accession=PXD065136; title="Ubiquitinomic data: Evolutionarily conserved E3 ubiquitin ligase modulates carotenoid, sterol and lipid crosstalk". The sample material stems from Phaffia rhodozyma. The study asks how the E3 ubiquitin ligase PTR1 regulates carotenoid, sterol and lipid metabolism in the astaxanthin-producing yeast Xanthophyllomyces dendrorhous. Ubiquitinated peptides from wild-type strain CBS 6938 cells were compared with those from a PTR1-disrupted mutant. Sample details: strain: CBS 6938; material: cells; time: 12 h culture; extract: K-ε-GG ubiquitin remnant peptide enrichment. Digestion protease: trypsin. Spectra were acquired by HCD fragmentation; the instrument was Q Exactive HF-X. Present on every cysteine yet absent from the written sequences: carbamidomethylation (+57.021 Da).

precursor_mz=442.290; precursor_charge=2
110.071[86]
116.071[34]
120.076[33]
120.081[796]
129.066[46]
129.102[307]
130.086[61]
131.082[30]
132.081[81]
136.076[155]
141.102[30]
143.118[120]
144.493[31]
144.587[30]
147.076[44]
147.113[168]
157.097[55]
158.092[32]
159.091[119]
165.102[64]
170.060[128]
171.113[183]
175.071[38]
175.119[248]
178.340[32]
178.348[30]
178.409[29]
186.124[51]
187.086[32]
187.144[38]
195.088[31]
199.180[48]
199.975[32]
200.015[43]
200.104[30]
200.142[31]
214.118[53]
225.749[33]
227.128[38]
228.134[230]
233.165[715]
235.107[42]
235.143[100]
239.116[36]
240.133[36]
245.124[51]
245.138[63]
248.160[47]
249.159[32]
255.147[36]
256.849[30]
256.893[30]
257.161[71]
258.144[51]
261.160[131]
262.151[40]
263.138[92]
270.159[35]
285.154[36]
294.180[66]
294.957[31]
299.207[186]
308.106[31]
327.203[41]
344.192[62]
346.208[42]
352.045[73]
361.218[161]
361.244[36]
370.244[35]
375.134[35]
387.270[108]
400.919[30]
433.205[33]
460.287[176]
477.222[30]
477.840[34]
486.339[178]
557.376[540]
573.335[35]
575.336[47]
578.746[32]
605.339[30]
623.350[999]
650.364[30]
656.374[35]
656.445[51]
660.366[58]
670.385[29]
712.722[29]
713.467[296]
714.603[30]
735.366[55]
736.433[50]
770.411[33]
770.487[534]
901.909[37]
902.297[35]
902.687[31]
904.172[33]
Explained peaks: y1 = 175.119, y3 = 387.270, y4 = 486.339, y5 = 557.376, y6 = 656.445, y7 = 713.467, y8 = 770.487, b2 = 171.113, b3 = 228.134, b4 = 327.203, y1-NH3 = 158.092, y2-NH3 = 257.161, y3-NH3 = 370.244, a2 = 143.118, a4 = 299.207, GGV internal = 214.118, GGVA internal = 285.154
Candidate sequences:
- LGGVAVIVR 99%
Modifications: none; Chemical formula: C40H74N12O10; Theoretical neutral mass: 882.5651 Da; Protein: Aconitate hydratase, mitochondrial (A0A0F7SWH2); Position in protein: 680-688; Species: Phaffia rhodozyma; Observed mass: 882.565 Da; Order not shown by the fragments: I7-V8